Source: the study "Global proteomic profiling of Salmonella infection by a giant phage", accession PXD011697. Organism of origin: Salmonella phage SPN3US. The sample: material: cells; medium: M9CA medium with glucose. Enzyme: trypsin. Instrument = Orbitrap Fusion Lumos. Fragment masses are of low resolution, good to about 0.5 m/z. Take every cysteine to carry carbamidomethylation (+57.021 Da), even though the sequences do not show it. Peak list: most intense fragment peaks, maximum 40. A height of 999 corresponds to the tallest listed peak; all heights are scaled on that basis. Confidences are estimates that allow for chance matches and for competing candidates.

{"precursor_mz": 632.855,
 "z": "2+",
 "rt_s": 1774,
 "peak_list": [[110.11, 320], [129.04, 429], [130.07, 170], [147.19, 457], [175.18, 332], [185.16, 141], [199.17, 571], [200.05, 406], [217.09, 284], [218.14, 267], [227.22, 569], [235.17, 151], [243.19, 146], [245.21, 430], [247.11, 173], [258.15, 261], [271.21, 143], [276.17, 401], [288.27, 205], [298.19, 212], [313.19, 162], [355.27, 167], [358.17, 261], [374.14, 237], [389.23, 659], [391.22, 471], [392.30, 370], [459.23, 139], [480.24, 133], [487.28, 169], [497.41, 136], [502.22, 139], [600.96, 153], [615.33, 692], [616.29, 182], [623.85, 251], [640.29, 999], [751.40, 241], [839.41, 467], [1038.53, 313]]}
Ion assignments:
147.19,y1 +K
218.14,y2 +A
355.27,y3 +H
640.29,y6 +PTS
839.41,y8 +AQ
1038.53,y10 +AQ
227.22,b2 +LL
298.19,b3 +A
497.41,b5 +QA
129.04,y1-18
751.40,y7-17
480.24,b5-17
199.17,a2
623.85,precursor-18^2
110.11,immonium H
Putative peptide: LLAQAQPTSHAK (very high, 99%)
PTMs: none; Calculated mass: 1263.6935 Da; Matched intensity: 45%; Neutral mass: 1263.695 Da